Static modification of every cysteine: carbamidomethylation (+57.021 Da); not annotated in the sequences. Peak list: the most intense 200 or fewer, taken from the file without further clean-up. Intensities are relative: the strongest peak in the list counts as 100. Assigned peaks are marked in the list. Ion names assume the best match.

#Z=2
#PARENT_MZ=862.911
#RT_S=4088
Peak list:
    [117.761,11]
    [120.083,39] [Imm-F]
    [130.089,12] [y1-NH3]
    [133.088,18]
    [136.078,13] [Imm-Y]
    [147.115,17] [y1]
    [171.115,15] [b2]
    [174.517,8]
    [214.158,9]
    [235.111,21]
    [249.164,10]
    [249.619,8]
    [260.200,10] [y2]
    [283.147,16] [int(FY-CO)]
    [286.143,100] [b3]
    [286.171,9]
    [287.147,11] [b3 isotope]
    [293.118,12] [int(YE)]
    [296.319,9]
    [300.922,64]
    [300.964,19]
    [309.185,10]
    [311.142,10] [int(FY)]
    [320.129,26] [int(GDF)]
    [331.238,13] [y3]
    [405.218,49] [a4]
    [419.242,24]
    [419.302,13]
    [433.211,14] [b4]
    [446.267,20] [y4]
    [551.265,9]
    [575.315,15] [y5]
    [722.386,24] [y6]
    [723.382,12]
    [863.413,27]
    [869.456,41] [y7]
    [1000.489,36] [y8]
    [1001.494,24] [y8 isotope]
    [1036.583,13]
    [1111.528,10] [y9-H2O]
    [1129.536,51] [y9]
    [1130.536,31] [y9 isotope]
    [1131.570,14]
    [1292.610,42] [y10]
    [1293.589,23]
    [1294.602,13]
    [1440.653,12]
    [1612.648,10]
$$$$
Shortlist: {"LGDFYEMFFEDALK": "high, 99%"}
Elemental formula: C82H113N15O24S; Monoisotopic mass: 1723.7804 Da; Intensity explained: 64%; Backbone bonds with an ion: 12 of 13; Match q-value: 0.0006; Protein's organism: Brochothrix thermosphacta

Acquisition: Sample details: material: bacterial cells; medium: meat simulation medium; time: exponential growth phase. Proteolysis: trypsin. MS/MS on Q Exactive HF-X, fragmentation by HCD.